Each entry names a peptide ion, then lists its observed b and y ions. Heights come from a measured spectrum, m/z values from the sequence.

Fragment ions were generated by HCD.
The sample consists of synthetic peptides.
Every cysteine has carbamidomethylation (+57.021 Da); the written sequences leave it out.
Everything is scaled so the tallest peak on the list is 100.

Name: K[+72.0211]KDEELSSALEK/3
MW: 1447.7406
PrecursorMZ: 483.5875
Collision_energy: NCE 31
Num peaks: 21
147.113 68 y1
222.626 1 b3²⁺
276.155 30 y2
287.148 10 b4²⁺
317.674 2 y6²⁺
329.218 7 b2
351.669 3 b5²⁺
389.239 19 y3
444.245 15 b3
451.727 13 b7²⁺
460.277 34 y4
503.259 2 y9²⁺
547.309 43 y5
573.288 41 b4
624.820 5 y11²⁺
634.341 100 y6
702.330 58 b5
747.425 21 y7
815.415 5 b6
876.467 2 y8
902.447 3 b7

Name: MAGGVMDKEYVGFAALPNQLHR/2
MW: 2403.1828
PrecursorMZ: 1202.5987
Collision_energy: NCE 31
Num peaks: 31
175.119 39 y1
260.106 1 b3
312.178 20 y2
425.262 5 y3
553.320 3 y4
667.363 2 y5
743.402 1 y13²⁺
764.352 1 b15²⁺
764.416 100 y6
790.359 8 b8
869.421 2 b17²⁺
877.500 29 y7
919.401 10 b9
926.442 1 b18²⁺
929.484 4 y16²⁺
948.537 10 y8
1019.574 22 y9
1044.538 1 y18²⁺
1082.464 11 b10
1101.560 1 y20²⁺
1137.078 3 y21²⁺
1166.643 3 y10
1181.533 16 b11
1223.664 53 y11
1238.554 3 b12
1322.733 11 y12
1456.660 1 b14
1485.796 7 y13
1527.697 1 b15
1614.839 8 y14
1851.877 1 b18

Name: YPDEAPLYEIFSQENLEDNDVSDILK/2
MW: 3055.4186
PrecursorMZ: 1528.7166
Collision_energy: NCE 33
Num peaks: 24
147.113 41 y1
260.197 77 y2
261.123 29 b2
373.281 66 y3
376.150 67 b3
488.308 28 y4
505.193 89 b4
575.340 100 y5
576.230 88 b5
673.283 19 b6
674.408 67 y6
786.367 52 b7
789.435 27 y7
903.478 62 y8
949.430 18 b8
1018.505 64 y9
1078.473 31 b9
1147.548 32 y10
1191.557 14 b10
1260.632 25 y11
1374.675 27 y12
1503.717 17 y13
1718.808 18 y15
1865.876 15 y16

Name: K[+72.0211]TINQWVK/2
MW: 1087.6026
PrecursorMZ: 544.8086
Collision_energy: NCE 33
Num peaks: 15
147.113 44 y1
246.181 19 y2
280.663 1 y4²⁺
302.171 33 b2
329.182 3 b5²⁺
415.255 8 b3
432.261 28 y3
529.298 6 b4
560.319 12 y4
657.357 17 b5
674.362 50 y5
787.446 100 y6
843.436 5 b6
888.494 80 y7
942.504 3 b7

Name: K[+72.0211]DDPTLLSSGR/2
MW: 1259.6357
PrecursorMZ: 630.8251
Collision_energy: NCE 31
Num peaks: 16
175.119 56 y1
232.140 28 y2
316.150 73 b2
319.172 28 y3
406.204 100 y4
415.740 4 y8²⁺
431.177 87 b3
519.289 62 y5
528.230 2 b4
530.767 2 y10²⁺
629.278 9 b5
733.420 13 y7
742.362 5 b6
830.473 95 y8
855.446 1 b7
945.500 42 y9

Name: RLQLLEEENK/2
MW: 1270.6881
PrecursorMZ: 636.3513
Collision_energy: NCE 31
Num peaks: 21
147.113 87 y1
261.156 100 y2
270.192 9 b2
312.713 1 b5²⁺
377.235 3 b6²⁺
390.198 15 y3
398.251 13 b3
441.756 9 b7²⁺
511.335 18 b4
519.241 19 y4
563.299 33 b9²⁺
624.419 41 b5
648.284 8 y5
753.462 67 b6
761.368 8 y6
874.452 9 y7
882.504 56 b7
1002.510 1 y8
1011.547 56 b8
1115.594 1 y9
1125.590 38 b9

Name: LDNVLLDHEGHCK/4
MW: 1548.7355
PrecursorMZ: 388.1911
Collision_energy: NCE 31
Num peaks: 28
147.113 21 y1
229.118 30 b2
251.116 2 y4²⁺
256.447 3 y6³⁺
294.789 2 y7³⁺
307.143 27 y2
315.637 1 y5²⁺
332.484 1 y8³⁺
343.161 41 b3
384.166 49 y6²⁺
403.201 1 y10³⁺
441.215 1 y11³⁺
441.680 52 y7²⁺
442.230 22 b4
444.202 5 y3
479.558 1 y12³⁺
498.222 100 y8²⁺
501.224 16 y4
525.267 1 b9²⁺
554.764 55 y9²⁺
555.314 5 b5
604.298 11 y10²⁺
622.307 1 b11²⁺
630.266 20 y5
767.325 10 y6
882.352 13 y7
995.436 3 y8
1108.520 1 y9

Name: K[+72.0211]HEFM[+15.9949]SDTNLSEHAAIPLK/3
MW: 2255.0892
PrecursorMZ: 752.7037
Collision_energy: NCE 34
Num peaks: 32
147.113 69 y1
260.197 22 y2
338.182 82 b2
357.250 100 y3
375.237 11 y7²⁺
381.168 5 b5²⁺
467.225 26 b3
470.334 8 y4
482.197 6 b7²⁺
483.274 8 y9²⁺
532.721 7 b8²⁺
541.371 8 y5
589.743 5 b9²⁺
612.408 13 y6
614.293 11 b4
646.285 8 b10²⁺
749.467 15 y7
761.329 10 b5
822.852 13 b13²⁺
848.361 5 b6
858.370 26 b14²⁺
878.509 9 y8
893.889 47 b15²⁺
950.431 20 b16²⁺
963.388 11 b7
965.541 22 y9
1064.435 5 b8
1078.625 7 y10
1178.478 12 b9
1291.562 7 b10
1378.594 5 b11
1507.637 8 b12